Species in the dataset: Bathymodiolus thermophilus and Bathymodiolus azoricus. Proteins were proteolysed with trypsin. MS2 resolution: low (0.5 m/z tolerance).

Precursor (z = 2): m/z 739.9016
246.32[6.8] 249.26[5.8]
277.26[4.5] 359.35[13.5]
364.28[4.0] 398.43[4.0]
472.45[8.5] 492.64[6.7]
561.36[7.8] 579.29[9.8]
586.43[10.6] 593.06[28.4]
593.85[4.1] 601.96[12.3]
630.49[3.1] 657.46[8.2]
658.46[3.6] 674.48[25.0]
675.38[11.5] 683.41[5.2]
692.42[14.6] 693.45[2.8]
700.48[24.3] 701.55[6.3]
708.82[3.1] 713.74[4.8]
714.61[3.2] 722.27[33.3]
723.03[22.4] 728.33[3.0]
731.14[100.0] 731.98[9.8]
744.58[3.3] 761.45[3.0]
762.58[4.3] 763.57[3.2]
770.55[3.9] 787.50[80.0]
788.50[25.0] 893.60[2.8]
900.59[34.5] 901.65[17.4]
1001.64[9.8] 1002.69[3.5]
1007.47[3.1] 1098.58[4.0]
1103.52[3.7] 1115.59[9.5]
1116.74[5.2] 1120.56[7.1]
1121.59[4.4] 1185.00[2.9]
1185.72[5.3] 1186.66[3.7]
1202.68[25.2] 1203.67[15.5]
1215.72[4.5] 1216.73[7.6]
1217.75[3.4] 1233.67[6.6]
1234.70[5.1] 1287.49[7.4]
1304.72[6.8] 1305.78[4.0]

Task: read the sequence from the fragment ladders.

The neutral mass calculated from the precursor m/z 739.9016 and charge 2+ is 1477.789 Da.

y ladder, starting at 19.018 for water plus a proton, read from the C-terminus:
y2 246.32: +227.30 = a gap (could be A + R, or K/Q + V, or L/I + N, in either order)
y3 359.35: +113.03 = L/I
y4 472.45: +113.10 = L/I
y5 586.43: +113.98 = N
y6 700.48: +114.05 = N
y7 787.50: +87.02 = S
y8 900.59: +113.09 = L/I
y9 1001.64: +101.05 = T
y10 1115.59: +113.95 = N
y11 1202.68: +87.09 = S
MH+ exceeds the last y ion by 276.12, corresponding to a gap (could be E + F, or E + M(+15.99), or L/I + Y, in either order)

b series from the N-terminal end, starting value H+ (1.007):
b2 277.26: +276.25 = a gap (could be E + F, or E + M(+15.99), or L/I + Y, in either order)
b3 364.28: +87.02 = S
b5 579.29: +215.01 = a gap (could be K/Q + S, or N + T, in either order)
b6 692.42: +113.13 = L/I
b8 893.60: +201.18 = a gap (could be N + S, in either order)
b9 1007.47: +113.87 = N
b10 1120.56: +113.09 = L/I
b11 1233.67: +113.11 = L/I
b12 1304.72: +71.05 = A
MH+ minus water minus the last b ion: 156.07 = R

Together the steps give [276.25 Da]SNTLSNNLLAR, with each open stretch written as its mass. I and L are not distinguished.

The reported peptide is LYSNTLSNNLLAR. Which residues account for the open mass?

LY weighs 276.147, for the gap of 276.25.
The peptide's calculated mass is 1477.789 Da.

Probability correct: 99%
Assignments: y2 at 246.32, y3 at 359.35, y4 at 472.45, y5 at 586.43, y6 at 700.48, y7 at 787.50, y8 at 900.59, y9 at 1001.64, y10 at 1115.59, y11 at 1202.68, y11(2+) at 601.96, b2 at 277.26, b3 at 364.28, b5 at 579.29, b6 at 692.42, b8 at 893.60, b9 at 1007.47, b10 at 1120.56, b11 at 1233.67, b12 at 1304.72, y7-17 at 770.55, y10-17 at 1098.58, y11-17 at 1185.72, y11-18(2+) at 593.06, b5-18 at 561.36, b7-18 at 761.45, b10-17 at 1103.52, b11-18 at 1215.72, b11-17 at 1216.73, a2 at 249.26, b6-18 or y12-18(2+) at 674.48, precursor-18(2+) at 731.14, b6 isotope at 693.45, y6 isotope at 701.55, y7 isotope at 788.50, y8 isotope at 901.65, y9 isotope at 1002.69, y10 isotope at 1116.74, b10 isotope at 1121.59, y11-17 isotope at 1186.66, y11 isotope at 1203.67, b11-17 isotope at 1217.75, b11 isotope at 1234.70, b12 isotope at 1305.78